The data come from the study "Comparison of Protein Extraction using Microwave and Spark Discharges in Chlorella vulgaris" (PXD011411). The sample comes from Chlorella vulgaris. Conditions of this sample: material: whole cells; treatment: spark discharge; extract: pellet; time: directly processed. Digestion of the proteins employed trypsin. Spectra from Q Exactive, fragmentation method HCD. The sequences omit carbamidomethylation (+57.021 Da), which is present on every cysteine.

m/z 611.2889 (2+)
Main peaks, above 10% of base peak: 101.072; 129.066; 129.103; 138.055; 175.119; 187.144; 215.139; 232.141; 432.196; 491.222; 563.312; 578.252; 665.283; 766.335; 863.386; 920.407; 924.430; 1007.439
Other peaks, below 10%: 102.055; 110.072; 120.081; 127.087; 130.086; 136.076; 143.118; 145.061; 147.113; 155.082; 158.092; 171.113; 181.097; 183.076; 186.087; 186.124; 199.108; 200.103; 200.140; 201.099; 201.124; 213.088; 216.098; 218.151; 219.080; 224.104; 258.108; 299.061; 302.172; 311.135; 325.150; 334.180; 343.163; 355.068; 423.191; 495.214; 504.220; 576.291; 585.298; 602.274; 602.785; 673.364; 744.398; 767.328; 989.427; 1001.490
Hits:
1. TLSGPTSSGSDGR - near certain
Mods: none | Chemical formula: C47H80N16O22 | Theoretical neutral mass: 1220.5633 Da | Mass error: -0.1 ppm | Bonds covered: 9 of 12 | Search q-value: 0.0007 | Source protein: Uncharacterized protein (D9Q98_002031, A0A9D4Z0I8) | Location: 137-149 | Species: Chlorella vulgaris | Measured neutral mass: 1220.563 Da | Residues whose order the peaks leave open: T1-L2, G9-D11
Fragment annotation: 127.087 int(GP-CO), 145.061 int(SG), 155.082 int(GP), 158.092 y1-NH3, 171.113 int(PT-CO), 175.119 y1, 181.097 int(PT-H2O), 187.144 a2, 199.108 int(PT), 201.124 int(LS), 215.139 b2, 232.141 y2, 302.172 b3, 343.163 int(SGPT), 423.191 y9-H2O++, 432.196 y9++, 491.222 y5, 495.214 y11-H2O++, 504.220 y11++, 578.252 y6, 665.283 y7, 766.335 y8, 863.386 y9, 920.407 y10, 989.427 y11-H2O, 1007.439 y11